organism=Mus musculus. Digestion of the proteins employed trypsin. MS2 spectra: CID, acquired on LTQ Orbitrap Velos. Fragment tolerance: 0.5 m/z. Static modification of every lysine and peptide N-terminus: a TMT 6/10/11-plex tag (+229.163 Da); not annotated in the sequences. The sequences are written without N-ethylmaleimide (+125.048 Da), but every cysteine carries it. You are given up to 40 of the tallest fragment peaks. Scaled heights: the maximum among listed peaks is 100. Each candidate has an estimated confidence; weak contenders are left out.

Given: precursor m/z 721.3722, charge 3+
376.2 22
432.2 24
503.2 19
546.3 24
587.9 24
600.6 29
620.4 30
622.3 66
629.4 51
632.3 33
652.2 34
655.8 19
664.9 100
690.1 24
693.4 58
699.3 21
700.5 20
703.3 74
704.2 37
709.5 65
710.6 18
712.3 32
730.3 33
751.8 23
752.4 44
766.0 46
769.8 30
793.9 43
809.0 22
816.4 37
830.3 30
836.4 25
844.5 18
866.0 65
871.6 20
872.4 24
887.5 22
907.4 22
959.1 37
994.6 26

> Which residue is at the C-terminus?
Arginine, written R.

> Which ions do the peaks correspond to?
{"y3": 432.2, "y4": 503.2, "b8^2": 587.9, "b9-H2O^2": 629.4, "y5": 632.3, "b10-H2O^2": 664.9, "y6": 703.3, "y6 M+1": 704.2, "b11^2": 730.3, "b12^2": 766.0, "y7": 816.4, "b13^2": 830.3, "a5": 844.5, "b14^2": 866.0, "b5": 872.4, "y8": 887.5, "b15^2": 959.1, "b16^2": 994.6}

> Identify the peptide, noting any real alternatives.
{"AVCMLSNTTAIAEAWAR": "almost certain, 99%"}